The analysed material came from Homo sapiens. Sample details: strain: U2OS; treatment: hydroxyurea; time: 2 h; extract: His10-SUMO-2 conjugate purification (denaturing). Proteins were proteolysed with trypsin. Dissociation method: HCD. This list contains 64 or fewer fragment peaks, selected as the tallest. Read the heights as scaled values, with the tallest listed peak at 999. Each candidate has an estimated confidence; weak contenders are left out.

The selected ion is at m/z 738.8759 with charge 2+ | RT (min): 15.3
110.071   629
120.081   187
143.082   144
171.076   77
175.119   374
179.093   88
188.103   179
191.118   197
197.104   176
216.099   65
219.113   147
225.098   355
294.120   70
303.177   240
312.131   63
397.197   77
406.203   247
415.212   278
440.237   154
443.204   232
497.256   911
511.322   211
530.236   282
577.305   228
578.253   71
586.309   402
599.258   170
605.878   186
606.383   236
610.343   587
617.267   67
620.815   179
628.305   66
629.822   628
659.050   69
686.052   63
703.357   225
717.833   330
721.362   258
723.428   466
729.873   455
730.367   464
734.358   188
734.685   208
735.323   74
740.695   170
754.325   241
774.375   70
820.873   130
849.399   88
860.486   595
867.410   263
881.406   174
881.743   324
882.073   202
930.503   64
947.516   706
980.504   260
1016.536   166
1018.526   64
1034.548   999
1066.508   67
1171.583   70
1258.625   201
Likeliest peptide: AFSHSSHLIGHQR (99%)
Error: -0.6 ppm; Cleavages seen: 12 of 12; Source protein: Zinc finger protein with KRAB and SCAN domains 8 (ZKSCAN8, Q15776); Organism: Homo sapiens; Residues the ladder does not order: none
Fragment matches: H immonium (110.071) | F immonium (120.081) | y1 (175.119) | a2 (191.118) | int. SH-CO (197.104) | b2 (219.113) | int. SH (225.098) | int. SHS-H2O (294.120) | y2 (303.177) | int. SHS (312.131) | a4 (415.212) | y3 (440.237) | b4 (443.204) | y4 (497.256) | b5 (530.236) | y10-H2O++ (577.305) | y10++ (586.309) | b6-H2O (599.258) | y5 (610.343) | b6 (617.267) | y11-H2O++ (620.815) | y11++ (629.822) | y12++ (703.357) | y6 (723.428) | p-H2O++ (729.873) | p-NH3++ (730.367) | b7 (754.325) | b8-H2O (849.399) | y7 (860.486) | b8 (867.410) | y8 (947.516) | y9-H2O (1016.536) | y9 (1034.548)